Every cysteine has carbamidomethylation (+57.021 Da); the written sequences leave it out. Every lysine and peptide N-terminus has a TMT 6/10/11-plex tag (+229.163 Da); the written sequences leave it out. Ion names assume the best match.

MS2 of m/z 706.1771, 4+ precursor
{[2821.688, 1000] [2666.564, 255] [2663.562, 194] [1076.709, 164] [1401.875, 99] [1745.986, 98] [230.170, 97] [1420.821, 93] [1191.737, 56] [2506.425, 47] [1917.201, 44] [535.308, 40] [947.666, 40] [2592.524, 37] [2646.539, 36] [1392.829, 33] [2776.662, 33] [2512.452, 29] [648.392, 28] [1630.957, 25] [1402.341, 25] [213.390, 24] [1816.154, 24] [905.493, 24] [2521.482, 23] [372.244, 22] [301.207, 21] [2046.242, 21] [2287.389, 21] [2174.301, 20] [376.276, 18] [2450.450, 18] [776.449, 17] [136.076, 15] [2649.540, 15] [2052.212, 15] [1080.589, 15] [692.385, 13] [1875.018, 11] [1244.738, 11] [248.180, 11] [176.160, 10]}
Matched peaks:
y1 +K: 376.276
y4 +TLK: 947.666
y5 +E: 1076.709
y6 +D: 1191.737
y8 +PL: 1401.875
y10 +GK: 1816.154
y11 +T: 1917.201
y12 +E: 2046.242
y13 +Q: 2174.301
y14 +L: 2287.389
y15 +Y: 2450.450
y16 +A: 2521.482
b1 +A: 301.207
b2 +A: 372.244
b3 +Y: 535.308
b4 +L: 648.392
b5 +Q: 776.449
b6 +E: 905.493
b9 +TGK: 1420.821
b11 +PL: 1630.957
b12 +D: 1745.986
b13 +E: 1875.018
a9: 1392.829
precursor: 2821.688
imm(Y): 136.076
cleaved tag: 230.170
ID: AAYLQETGKPLDETLKK - 99%
Elemental formula: C117[13C]16H221N25[15N]4O36; Calculated monoisotopic mass: 2820.6772 Da; Explained intensity: 73%; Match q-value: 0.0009; Organism: Homo sapiens; Order taken from the database: G8-K9, P10-L11, T14-K16

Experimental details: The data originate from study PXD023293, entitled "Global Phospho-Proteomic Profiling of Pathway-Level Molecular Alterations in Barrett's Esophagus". Material from Homo sapiens was analysed. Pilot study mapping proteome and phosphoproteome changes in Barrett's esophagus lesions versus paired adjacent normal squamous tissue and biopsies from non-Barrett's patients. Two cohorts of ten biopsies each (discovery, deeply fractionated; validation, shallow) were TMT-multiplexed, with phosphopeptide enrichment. The sample: material: esophageal biopsy; multiplexed: Barrett's esophagus, paired adjacent normal and non-Barrett's control biopsies. Proteins were cut into peptides with trypsin. The data come from Q Exactive HF-X. Note that fragments of known charge are reported as if singly charged.